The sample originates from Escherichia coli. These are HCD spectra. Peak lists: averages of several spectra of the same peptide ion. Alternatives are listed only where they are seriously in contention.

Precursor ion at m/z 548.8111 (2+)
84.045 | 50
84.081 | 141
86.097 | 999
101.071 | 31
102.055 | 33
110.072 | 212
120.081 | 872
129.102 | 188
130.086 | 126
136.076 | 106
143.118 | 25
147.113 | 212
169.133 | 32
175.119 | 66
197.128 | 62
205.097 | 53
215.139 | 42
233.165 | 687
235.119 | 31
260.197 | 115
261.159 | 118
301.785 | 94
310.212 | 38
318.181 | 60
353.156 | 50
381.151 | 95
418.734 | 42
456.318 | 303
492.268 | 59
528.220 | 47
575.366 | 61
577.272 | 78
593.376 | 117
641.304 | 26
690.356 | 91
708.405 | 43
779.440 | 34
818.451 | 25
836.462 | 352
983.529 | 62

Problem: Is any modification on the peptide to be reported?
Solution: No modifications to list.

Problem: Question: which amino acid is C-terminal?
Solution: Lysine, written K.

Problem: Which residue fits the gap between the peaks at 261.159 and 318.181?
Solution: For a gap of 57.022, the match is glycine (G), with residue mass 57.021.

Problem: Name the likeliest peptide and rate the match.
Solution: LFGADHPVLK (prob. 99%)

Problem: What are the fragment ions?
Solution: 147.113 -> y1, 260.197 -> y2, 456.318 -> y4, 593.376 -> y5, 708.405 -> y6, 779.440 -> y7, 836.462 -> y8, 418.734 -> y8^2+, 983.529 -> y9, 492.268 -> y9^2+, 261.159 -> b2, 318.181 -> b3, 641.304 -> b6, 129.102 -> y1-H2O, 130.086 -> y1-NH3, 818.451 -> y8-H2O, 233.165 -> a2, 169.133 -> PV-CO internal, 197.128 -> PV internal, 205.097 -> FG internal, 235.119 -> HP internal, 310.212 -> PVL internal, 381.151 -> GADH internal, 84.081 -> imm. K-NH3, 86.097 -> imm. L/I, 110.072 -> imm. H, 120.081 -> imm. F

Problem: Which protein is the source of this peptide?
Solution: Aromatic-amino-acid aminotransferase (tyrB, P04693), residues 83 to 92.

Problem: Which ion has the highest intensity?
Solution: mz=86.097; ion=imm. L/I; description=the immonium ion of leucine or isoleucine

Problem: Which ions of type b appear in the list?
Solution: b2, b3 and b6.